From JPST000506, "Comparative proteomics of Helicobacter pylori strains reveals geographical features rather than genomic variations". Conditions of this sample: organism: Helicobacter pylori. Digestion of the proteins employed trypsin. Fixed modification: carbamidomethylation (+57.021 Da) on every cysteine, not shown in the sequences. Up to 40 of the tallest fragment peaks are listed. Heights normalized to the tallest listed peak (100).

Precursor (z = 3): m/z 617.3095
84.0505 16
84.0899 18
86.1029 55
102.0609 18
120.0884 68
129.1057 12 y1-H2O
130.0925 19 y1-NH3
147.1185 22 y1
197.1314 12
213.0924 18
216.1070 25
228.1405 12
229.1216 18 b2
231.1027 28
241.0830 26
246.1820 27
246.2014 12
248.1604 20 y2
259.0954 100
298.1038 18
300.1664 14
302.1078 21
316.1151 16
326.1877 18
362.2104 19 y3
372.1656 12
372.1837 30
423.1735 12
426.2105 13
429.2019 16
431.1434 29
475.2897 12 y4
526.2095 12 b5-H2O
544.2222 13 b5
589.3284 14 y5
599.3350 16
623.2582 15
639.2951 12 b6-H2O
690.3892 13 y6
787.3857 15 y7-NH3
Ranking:
1) IDEGEILFENTNLNTK (confident, 99%)
Mods: none
Calculated monoisotopic mass: 1848.9105 Da
Mass error: -2.1 ppm
Explained intensity: 23%
Precursor neutral mass: 1848.907 Da
Order taken from the database: I1-D2, E3-E5, I6-N10